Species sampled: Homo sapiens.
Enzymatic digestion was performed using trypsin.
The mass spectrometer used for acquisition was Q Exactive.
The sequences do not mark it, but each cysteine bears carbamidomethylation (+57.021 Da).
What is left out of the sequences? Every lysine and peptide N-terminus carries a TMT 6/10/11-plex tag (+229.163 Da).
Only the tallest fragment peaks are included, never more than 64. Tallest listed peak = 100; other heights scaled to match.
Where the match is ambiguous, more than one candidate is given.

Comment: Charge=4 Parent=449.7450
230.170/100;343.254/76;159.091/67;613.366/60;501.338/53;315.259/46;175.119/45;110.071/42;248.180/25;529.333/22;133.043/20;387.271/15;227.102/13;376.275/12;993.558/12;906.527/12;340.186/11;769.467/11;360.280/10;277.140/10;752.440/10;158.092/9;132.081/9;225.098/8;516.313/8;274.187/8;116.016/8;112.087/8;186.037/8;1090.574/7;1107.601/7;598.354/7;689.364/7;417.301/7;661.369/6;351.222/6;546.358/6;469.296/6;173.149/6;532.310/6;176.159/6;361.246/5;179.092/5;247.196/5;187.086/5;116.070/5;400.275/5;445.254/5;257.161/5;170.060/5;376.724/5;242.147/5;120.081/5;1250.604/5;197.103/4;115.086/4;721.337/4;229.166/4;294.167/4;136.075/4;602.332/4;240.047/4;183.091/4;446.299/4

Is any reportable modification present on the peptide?
Negative.

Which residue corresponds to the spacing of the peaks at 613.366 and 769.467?
Gap 156.101: arginine (R), residue mass 156.101.

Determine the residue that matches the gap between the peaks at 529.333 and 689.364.
For a gap of 160.031, the match is cysteine (C) with carbamidomethylation, with residue mass 160.031.

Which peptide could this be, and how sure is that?
LWCNSHRPELVR
Assignment confidence: near certain

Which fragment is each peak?
230.170 → tag ion
343.254 → b1
159.091 → W immonium
613.366 → y5
501.338 → a2
315.259 → a1
175.119 → y1
110.071 → H immonium
529.333 → b2
133.043 → C(cam) immonium
387.271 → y3
227.102 → internal PE
993.558 → y8
906.527 → y7
340.186 → internal PEL
769.467 → y6
752.440 → y6-NH3
158.092 → y1-NH3
225.098 → internal SH
516.313 → y4
274.187 → y2
112.087 → R-NH3 immonium
1090.574 → y9-NH3
1107.601 → y9
689.364 → b3
661.369 → a3
445.254 → y7-NH3++
257.161 → y6+++
376.724 → y6-NH3++
1250.604 → y10-NH3
197.103 → internal SH-CO
294.167 → internal HR

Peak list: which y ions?
y1, y2, y3, y4, y5, y6, y7, y8 and y9.

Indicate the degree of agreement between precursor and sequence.
The theoretical value, m/z 449.7451, yields a relative error of -0.3 ppm.

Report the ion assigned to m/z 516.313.
mz=516.313; ion=y4; description=the last 4 residues (ELVR), charge 1+

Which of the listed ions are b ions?
b1, b2 and b3.